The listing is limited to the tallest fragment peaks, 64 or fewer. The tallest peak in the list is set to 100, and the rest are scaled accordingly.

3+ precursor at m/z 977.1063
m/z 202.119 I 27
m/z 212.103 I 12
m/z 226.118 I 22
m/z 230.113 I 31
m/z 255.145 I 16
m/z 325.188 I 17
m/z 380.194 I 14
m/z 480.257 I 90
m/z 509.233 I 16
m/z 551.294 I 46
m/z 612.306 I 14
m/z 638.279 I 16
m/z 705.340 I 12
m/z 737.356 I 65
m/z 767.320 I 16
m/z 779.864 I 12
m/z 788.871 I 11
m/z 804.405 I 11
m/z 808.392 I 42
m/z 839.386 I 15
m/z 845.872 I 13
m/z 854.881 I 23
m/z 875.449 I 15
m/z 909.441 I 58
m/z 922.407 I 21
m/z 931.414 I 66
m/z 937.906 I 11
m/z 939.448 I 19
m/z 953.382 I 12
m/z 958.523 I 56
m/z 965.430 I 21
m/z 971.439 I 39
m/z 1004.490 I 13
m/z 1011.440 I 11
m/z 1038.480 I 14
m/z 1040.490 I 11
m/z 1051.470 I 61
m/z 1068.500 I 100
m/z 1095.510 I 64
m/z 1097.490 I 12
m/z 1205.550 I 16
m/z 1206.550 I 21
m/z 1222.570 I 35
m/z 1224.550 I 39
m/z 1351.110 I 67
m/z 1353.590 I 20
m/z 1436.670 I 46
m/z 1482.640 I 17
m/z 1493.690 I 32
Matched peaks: y2+ +VH = 255.145, y4+ +PQ = 480.257, y5+ +A = 551.294, y7+ +GE = 737.356, y8+ +A = 808.392, y9+ +T = 909.441, y10+ +E = 1038.480, y11+ +G = 1095.510, y12+ +E = 1224.550, y13+ +E = 1353.590, y14+ +E = 1482.640, y18++ = 931.414, b2+ +QT = 230.113, b5+ +PER = 612.306, b8+ +PTE = 939.448, b9+ +E = 1068.500, b11+ +PG = 1222.570, b14++ +PQE = 788.871, y12-H2O+ = 1206.550, y16-NH3++ = 845.872, y18-H2O++ = 922.407, b2-H2O+ = 212.103, b9-NH3+ = 1051.470, b11-NH3+ = 1205.550, b14-H2O++ = 779.864, b17-NH3++ = 937.906, a2+ = 202.119, prec-NH3+++ = 971.439, internal-PQ = 226.118, internal-PQV = 325.188, internal-PGPQ = 380.194, internal-PGPQE = 509.233, internal-PGPQEE = 638.279
Assignment: QTPERPTEEPGPQEEEGETAGEAPQVH [99%]
Modified residues: none; Calculated mass: 2928.3010 Da; Matched intensity: 74%; Bond coverage: 16 of 26; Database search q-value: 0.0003; Source protein: Spectrin beta chain, erythrocytic (Sptb, P15508); Species: Mus musculus; Cleavage: one end was not made by the enzyme; Stretches of unproven order: Q1-T2, P3-R5, P6-E8, P10-G11, P12-Q13, G21-E22, P24-Q25, V26-H27

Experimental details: The sample derives from Mus musculus. Enzyme used for proteolysis: trypsin. The mass spectrometer was Q Exactive.